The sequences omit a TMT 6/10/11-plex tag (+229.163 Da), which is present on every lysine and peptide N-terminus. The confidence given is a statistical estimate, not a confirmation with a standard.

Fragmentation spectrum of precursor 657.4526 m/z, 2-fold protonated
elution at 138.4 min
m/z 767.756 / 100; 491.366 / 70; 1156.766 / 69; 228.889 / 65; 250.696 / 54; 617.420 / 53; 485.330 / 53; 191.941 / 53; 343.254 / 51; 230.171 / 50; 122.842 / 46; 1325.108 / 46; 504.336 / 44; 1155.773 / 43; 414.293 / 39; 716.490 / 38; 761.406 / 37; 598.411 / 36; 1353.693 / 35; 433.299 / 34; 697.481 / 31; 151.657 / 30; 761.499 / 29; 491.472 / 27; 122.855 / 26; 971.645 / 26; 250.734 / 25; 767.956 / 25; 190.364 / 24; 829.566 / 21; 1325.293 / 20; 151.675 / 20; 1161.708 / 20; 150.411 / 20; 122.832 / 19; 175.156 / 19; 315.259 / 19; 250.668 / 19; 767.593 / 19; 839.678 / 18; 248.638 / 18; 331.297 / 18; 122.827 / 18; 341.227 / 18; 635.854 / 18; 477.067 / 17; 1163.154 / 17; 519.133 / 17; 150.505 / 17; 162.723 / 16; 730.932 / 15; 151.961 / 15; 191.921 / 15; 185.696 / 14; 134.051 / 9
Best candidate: LAALVLAGK (0.99)
Chemical formula: C56[13C]8H114N12[15N]2O14 | Calculated mass: 1312.8848 Da | Precursor mass error: +4.4 ppm | Bond coverage: 7 of 8 | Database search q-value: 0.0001
Fragment matches: 230.171 is whole tag | 315.259 is a1 | 343.254 is b1 | 414.293 is b2 | 433.299 is y2 | 485.330 is b3 | 504.336 is y3 | 598.411 is b4 | 617.420 is y4 | 697.481 is b5 | 716.490 is y5 | 829.566 is y6 | 971.645 is y8

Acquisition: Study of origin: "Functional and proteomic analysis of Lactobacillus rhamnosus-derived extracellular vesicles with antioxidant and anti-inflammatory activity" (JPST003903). Sample organism: Lacticaseibacillus rhamnosus. Vesicles lysed in 8 M urea, reduced with DTT, alkylated with iodoacetamide, trypsin digested, C18 desalted, TMT 6-plex labelled and pooled; nano-LC on PepMap C18 50 cm, 180 min gradient, Orbitrap Exploris 480. Sample conditions: strain: BS-Pro-8 (KCTC 15876BP); material: bacterial vesicles (extracellular vesicles and cell-derived vesicles, pooled); method: TMT 6-plex, nano-LC C18, Orbitrap Exploris 480; tmt channels: extracellular vesicles and cell-derived vesicles. enzyme=trypsin. Fragmentation by HCD.